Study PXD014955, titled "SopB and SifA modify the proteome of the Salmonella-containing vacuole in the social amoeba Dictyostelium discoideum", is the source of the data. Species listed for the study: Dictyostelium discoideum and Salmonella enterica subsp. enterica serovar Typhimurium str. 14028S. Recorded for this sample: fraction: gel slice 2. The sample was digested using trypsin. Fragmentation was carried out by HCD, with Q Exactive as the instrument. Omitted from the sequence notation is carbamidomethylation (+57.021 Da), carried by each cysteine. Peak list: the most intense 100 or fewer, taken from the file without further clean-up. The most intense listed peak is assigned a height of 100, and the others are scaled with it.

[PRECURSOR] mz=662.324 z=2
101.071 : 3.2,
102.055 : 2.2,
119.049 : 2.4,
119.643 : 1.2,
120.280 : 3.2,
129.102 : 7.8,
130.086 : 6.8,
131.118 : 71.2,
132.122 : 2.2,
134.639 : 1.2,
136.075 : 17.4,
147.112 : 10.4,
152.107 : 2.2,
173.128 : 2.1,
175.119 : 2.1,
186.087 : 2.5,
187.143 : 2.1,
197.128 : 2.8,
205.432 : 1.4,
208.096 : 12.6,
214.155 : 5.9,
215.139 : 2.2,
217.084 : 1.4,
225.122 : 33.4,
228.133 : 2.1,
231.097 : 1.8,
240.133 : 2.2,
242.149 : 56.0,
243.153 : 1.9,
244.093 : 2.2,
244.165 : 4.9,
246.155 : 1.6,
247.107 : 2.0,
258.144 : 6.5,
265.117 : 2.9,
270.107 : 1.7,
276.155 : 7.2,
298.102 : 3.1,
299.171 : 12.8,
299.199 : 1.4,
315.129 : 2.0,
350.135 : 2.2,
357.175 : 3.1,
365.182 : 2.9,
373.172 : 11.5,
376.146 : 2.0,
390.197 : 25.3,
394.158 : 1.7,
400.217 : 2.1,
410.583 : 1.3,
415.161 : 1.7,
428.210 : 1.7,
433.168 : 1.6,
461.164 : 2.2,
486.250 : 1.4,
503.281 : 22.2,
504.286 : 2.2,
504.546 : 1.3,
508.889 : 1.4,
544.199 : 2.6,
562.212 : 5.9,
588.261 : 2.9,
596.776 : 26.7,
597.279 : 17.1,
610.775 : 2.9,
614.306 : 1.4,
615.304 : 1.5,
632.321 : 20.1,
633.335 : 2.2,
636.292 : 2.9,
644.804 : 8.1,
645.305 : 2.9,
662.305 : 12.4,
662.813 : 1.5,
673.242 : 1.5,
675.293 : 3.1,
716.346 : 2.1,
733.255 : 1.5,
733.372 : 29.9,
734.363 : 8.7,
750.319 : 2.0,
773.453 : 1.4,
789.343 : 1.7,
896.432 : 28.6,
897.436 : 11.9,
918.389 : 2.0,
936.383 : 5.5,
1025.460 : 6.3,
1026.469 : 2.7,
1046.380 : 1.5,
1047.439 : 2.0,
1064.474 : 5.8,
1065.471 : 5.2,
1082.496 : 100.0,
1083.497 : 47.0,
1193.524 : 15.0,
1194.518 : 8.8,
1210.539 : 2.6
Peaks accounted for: 147.112 (y1) | 276.155 (y2) | 390.197 (y3) | 503.281 (y4) | 632.321 (y5) | 733.372 (y6) | 896.432 (y7) | 1082.496 (y9) | 1210.539 (y10) | 242.149 (b2) | 299.171 (b3) | 428.210 (b4) | 129.102 (y1-H2O) | 130.086 (y1-NH3) | 258.144 (y2-H2O) | 373.172 (y3-NH3) | 486.250 (y4-NH3) | 614.306 (y5-H2O) | 615.304 (y5-NH3) | 716.346 (y6-NH3) | 1064.474 (y9-H2O) | 1193.524 (y10-NH3) | 596.776 (y10-H2O++) | 225.122 (b2-NH3) | 675.293 (b6-NH3) | 214.155 (a2) | 400.217 (a4) | 186.087 (internal-QG) | 228.133 (internal-LN) | 231.097 (internal-TE) | 244.093 (internal-NE) | 247.107 (internal-YT-H2O) | 265.117 (internal-YT) | 315.129 (internal-QGE) | 350.135 (internal-GEY) | 357.175 (internal-ELN) | 376.146 (internal-EYT-H2O) | 394.158 (internal-EYT) | 101.071 (imm Q) | 102.055 (imm E) | 136.075 (imm Y) | 243.153 (b2 iso1) | 504.286 (y4 iso1) | 597.279 (y10-H2O++ iso1) | 897.436 (y7 iso1) | 1065.471 (y9-H2O iso1) | 1083.497 (y9 iso1) | 1194.518 (y10-NH3 iso1)
Best hit: LQGEYTELNEK
Assignment confidence: near certain, 99%
Elemental formula: C57H90N14O22 | Protein match: Myosin-2 heavy chain (mhcA, P08799) | Protein positions: 1064-1074 | Protein's organism: Dictyostelium discoideum | Measured neutral mass: 1322.633 Da